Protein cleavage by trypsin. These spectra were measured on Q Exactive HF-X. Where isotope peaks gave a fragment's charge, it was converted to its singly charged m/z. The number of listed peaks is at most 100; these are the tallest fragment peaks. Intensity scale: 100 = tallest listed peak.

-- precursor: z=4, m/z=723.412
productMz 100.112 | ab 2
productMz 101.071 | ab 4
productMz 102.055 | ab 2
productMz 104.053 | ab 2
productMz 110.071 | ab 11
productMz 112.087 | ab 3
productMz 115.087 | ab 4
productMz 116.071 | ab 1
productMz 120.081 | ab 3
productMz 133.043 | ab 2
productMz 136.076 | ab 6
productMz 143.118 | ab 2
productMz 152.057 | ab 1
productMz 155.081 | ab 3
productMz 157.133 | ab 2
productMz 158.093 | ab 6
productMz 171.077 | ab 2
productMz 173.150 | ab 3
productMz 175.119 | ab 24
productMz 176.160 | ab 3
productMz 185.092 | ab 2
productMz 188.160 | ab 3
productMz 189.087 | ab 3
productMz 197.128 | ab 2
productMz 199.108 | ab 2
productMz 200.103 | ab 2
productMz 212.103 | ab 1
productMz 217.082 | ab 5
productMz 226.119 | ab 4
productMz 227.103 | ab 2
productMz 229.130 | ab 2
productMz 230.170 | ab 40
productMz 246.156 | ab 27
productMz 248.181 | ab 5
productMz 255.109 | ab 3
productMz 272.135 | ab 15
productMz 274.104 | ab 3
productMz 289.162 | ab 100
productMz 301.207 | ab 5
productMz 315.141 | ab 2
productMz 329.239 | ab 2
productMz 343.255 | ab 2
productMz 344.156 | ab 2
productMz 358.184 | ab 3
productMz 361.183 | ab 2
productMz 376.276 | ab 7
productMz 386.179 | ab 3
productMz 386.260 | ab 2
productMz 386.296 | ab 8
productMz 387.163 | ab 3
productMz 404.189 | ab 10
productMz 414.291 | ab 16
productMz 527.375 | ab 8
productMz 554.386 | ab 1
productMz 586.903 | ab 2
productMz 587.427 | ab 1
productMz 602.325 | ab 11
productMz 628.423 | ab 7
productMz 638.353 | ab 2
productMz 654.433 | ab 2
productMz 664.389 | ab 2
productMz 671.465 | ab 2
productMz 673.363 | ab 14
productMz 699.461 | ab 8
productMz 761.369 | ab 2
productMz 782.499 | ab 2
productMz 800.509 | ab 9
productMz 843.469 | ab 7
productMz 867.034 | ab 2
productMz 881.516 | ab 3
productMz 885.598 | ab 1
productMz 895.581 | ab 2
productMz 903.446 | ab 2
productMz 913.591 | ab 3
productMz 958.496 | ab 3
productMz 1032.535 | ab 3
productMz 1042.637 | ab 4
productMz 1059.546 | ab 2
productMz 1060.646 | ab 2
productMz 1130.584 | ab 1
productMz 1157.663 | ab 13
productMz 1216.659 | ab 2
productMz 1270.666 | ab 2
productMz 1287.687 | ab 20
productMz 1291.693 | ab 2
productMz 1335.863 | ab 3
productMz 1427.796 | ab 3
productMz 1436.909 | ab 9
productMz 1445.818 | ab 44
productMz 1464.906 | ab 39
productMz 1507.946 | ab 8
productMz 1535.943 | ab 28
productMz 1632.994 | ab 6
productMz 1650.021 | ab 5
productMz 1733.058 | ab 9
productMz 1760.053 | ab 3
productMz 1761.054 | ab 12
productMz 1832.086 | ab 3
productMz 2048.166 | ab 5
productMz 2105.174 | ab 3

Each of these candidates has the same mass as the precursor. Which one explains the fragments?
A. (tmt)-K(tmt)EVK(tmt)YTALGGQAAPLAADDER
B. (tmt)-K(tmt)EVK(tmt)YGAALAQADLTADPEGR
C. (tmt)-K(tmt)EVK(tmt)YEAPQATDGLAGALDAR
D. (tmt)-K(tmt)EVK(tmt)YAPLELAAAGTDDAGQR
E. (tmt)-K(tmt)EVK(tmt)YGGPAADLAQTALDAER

C
Counting the matched b and y ions gives 6 for A, 5 for B, 19 for C, 4 for D and 5 for E.

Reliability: 99%
Assigned peaks:
| m/z | ion |
|---|---|
| 1445.818 | parent(2+) |
| 230.170 | intact tag |
| 1464.906 | b6 |
| 1535.943 | b7 |
| 246.156 | y2 |
| 175.119 | y1 |
| 673.363 | y7 |
| 1761.054 | b9 |
| 602.325 | y6 |
| 1733.058 | a9 |
| 1436.909 | a6 |
| 1507.946 | a7 |
| 843.469 | y9 |
| 136.076 | imm. Y |
| 1632.994 | b8 |
| 158.093 | y1-17 |
| 2048.166 | b12 |
| 101.071 | imm. Q |
| 112.087 | imm. R-17 |
| 1335.863 | b5 |
| 274.104 | int. TDG |
| 1832.086 | b10 |
| 958.496 | y10 |
| 2105.174 | b13 |
| 102.055 | imm. E |
| 229.130 | y2-17 |
| 200.103 | int. AGA |
| 361.183 | y3 |
| 1059.546 | y11 |
| 344.156 | y3-17 |
| 586.903 | b4(2+) |
| 1130.584 | y12 |
| 587.427 | b1 |